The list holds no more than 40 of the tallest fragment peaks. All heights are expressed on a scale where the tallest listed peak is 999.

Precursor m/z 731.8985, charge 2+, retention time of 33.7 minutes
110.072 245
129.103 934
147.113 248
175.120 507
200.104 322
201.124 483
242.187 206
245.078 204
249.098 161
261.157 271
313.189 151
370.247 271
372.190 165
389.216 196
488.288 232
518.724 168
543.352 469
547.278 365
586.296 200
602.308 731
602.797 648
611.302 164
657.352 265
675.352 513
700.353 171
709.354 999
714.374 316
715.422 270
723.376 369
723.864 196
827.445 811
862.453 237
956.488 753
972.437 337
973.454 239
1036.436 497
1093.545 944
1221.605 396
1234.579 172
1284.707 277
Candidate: IKQHEGLATFYR, secure, 99%
Mods: none; Formula: C67H103N19O18; Error: +6.6 ppm; Bonds covered: 7 of 11; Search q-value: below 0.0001; Protein match: 2',5'-phosphodiesterase 12 (PDE12, Q6L8Q7); Protein positions: 376-387; Protein's organism: Homo sapiens; Measured neutral mass: 1461.782 Da
What each peak is: Imm-H at 110.072, y1 at 175.120, b2 at 242.187, b3 at 370.247, y9++ at 547.278, y4 at 586.296, y10-NH3++ at 602.797, y10++ at 611.302, y11++ at 675.352, y7 at 827.445, y8 at 956.488, y9 at 1093.545, y10 at 1221.605
Likely interfering peptide: EVDEQM(ox)LNVQNK (2+), giving y1 at 147.113, y2 at 261.157, y3 at 389.216, y4 at 488.288, y7 at 862.453, y10 at 1234.579

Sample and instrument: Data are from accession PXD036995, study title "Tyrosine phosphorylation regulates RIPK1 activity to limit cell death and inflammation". Organism(s): Homo sapiens. Sample conditions: strain: HEK293T; material: cells; genotype: overexpression of Flag-tagged human RIPK1; treatment: anti-Flag pull-down of Flag-RIPK1; extract: anti-Flag immunoprecipitate, in-gel tryptic digest. The proteins were cleaved with trypsin. Instrument used: Orbitrap Fusion. Fragmentation used: HCD.